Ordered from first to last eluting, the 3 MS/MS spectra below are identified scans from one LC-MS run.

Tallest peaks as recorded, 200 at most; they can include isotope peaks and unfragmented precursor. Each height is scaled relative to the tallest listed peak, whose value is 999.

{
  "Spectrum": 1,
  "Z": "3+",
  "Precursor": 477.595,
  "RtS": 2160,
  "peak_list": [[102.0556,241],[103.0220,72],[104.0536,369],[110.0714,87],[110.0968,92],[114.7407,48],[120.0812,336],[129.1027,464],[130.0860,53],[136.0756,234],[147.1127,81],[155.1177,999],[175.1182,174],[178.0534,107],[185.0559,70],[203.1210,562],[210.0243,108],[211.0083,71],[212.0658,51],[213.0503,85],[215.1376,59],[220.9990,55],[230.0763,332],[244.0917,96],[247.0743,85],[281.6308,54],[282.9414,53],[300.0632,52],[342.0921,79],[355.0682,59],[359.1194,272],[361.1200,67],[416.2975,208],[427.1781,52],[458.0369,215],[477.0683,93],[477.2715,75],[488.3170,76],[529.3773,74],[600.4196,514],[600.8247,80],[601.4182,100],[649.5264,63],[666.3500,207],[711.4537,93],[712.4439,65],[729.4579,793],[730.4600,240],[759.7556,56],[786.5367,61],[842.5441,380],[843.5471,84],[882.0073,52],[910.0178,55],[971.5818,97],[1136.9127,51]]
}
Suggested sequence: VMDNELEALRLK
Estimated confidence: secure, 99%
Elemental formula: C61H107N17O20S; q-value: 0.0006; Protein match: Periplakin isoform X1 (LOC106596322, A0ABM3EL59); Protein positions: 964-975; Residues the ladder does not order: D3-N4, R10-L11
Peak labels: E immonium (102.0556), M immonium (104.0536), y1-H2O+ (129.1027), y1-NH3+ (130.0860), y1+ (147.1127), a2+ (203.1210), internal-DN (230.0763), internal-NE (244.0917), internal-MD (247.0743), internal-DNE (359.1194), y3+ (416.2975), y4+ (529.3773), y5+ (600.4196), y10++ (600.8247), y5+ 13C (601.4182), y11++ (666.3500), y6-H2O+ (711.4537), y6-NH3+ (712.4439), y6+ (729.4579), y6+ 13C (730.4600), y7+ (842.5441), y7+ 13C (843.5471), y8+ (971.5818)

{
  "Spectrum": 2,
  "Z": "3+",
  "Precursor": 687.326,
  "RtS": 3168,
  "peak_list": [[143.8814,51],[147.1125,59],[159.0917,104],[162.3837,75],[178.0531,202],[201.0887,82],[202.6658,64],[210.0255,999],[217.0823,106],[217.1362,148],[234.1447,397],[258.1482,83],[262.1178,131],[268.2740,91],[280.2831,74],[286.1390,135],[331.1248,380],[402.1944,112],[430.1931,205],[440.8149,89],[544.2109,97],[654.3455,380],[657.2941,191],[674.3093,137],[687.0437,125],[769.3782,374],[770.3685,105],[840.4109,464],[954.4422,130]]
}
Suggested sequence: TDNVMILGDFNADGSYLSK
Estimated confidence: secure, 99%
Elemental formula: C89H138N22O32S; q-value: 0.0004; Residues the ladder does not order: T1-D2, M5-I6, L7-F10, G14-L17
Peak labels: y1+ (147.1125), b2+ (217.0823), y2+ (234.1447), internal-FN (262.1178), internal-LGD (286.1390), b3+ (331.1248), b4+ (430.1931), b5-NH3+ (544.2109), y6+ (654.3455), b6-NH3+ (657.2941), b6+ (674.3093), y7+ (769.3782), b7-NH3+ (770.3685), y8+ (840.4109), y9+ (954.4422)

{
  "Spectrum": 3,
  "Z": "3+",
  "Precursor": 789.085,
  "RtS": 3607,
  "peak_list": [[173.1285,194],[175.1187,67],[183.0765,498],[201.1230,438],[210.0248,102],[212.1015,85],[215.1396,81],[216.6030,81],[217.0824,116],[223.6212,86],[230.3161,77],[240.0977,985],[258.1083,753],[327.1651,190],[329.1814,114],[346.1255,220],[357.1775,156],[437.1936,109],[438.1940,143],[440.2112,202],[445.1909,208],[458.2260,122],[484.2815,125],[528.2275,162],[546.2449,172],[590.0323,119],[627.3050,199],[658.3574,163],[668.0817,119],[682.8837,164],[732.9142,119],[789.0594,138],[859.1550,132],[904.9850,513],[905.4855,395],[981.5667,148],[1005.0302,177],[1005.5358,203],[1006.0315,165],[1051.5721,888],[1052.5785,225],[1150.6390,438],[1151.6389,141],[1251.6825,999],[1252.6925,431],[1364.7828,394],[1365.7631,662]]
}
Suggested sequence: (+42.01)-ASGVTVTDEVITVFNEMKVRK
Estimated confidence: probable, 90%
Elemental formula: C103H173N27O34S; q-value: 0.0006; Protein match: Cofilin-2 (COF2, B5X8Y0); Protein positions: 2-22; Residues the ladder does not order: A1-G3, T7-V10, F14-K21
Peak labels: internal-VT-CO (173.1285), b2-H2O+ (183.0765), internal-VT (201.1230), internal-IT (215.1396), internal-TD (217.0824), b3-H2O+ (240.0977), b3+ (258.1083), a4+ (329.1814), internal-TDE (346.1255), b4+ (357.1775), b5-H2O+ (440.2112), internal-VTDE (445.1909), b5+ (458.2260), y11++ (682.8837), y15++ (904.9850), y15++ 13C (905.4855), y17++ (1005.0302), y17++ 13C (1005.5358), y17++ 13C2 (1006.0315), y8+ (1051.5721), y8+ 13C (1052.5785), y9+ (1150.6390), y9+ 13C (1151.6389), y10+ (1251.6825), y10+ 13C (1252.6925), y11+ (1364.7828)

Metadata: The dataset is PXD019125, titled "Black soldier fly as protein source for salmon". The sample was sourced from Salmo salar. Skin mucus soluble protein (20 µg in PBS, pH 8 with ammonium bicarbonate) digested with trypsin overnight; nanoLC (Ultimate 3000) coupled to Q Exactive LC-MS/MS; MaxQuant label-free (MaxLFQ) quantification against salmon proteome. Sample conditions: material: skin mucus; time: 7 weeks of feeding. The sample was digested using trypsin. These are HCD spectra acquired on Q Exactive.